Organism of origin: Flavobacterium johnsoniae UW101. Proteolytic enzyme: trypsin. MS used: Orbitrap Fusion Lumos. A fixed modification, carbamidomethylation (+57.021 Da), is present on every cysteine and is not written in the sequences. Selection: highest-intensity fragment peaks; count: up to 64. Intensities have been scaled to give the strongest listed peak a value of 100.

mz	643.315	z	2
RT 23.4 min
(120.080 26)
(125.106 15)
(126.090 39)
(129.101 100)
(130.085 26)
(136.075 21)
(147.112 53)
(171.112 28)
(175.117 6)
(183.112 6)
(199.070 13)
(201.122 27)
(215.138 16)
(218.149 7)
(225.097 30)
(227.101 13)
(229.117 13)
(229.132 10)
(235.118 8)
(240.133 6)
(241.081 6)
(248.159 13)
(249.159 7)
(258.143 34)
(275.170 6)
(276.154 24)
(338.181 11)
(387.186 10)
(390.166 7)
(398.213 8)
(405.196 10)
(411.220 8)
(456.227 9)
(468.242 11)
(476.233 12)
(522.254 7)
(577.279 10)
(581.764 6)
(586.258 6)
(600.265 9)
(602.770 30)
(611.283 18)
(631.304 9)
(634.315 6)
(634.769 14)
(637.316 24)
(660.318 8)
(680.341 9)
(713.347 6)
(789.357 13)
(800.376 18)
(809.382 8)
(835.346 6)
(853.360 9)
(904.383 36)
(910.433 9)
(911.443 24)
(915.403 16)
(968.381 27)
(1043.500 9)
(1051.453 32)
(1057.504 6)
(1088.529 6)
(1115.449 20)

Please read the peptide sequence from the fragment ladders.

The precursor is at m/z 643.315, its charge is 2+, and its neutral mass is 1284.615 Da.

Take water plus a proton (19.018) as the start and read the y series from the C-terminus:
y1 147.112: +128.094 = K
y2 248.159: +101.047 = T
y3 411.220: +163.061 = Y
y5 637.316: +226.096 = a gap that may be E + P (this step gives no order)
y6 800.376: +163.060 = Y
y7 915.403: +115.027 = D
y8 1043.500: +128.097 = K
Remainder from the last y ion to MH+: 242.12 = a gap that may be E + L/I, or K + N (this step gives no order)

Reading, N- to C-terminus: [242.12]KDY[226.096]YTK (unresolved stretches are given as masses).

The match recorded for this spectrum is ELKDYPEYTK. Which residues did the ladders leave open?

EL accounts for the 242.12 gap (calc. 242.127).
PE accounts for the 226.096 gap (calc. 226.095).
The whole peptide comes to 1284.624 Da, against 1284.615 measured.

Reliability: 0.99
Ion assignments: {"129.101": "y1-H2O", "147.112": "y1", "130.085": "y1-NH3", "637.316": "y5", "136.075": "imm Y", "800.376": "y6", "915.403": "y7", "215.138": "a2", "248.159": "y2", "468.242": "b4-H2O", "1043.500": "y8", "631.304": "b5-H2O", "411.220": "y3", "390.166": "int YPE", "522.254": "y8²⁺", "634.315": "precursor-H2O²⁺"}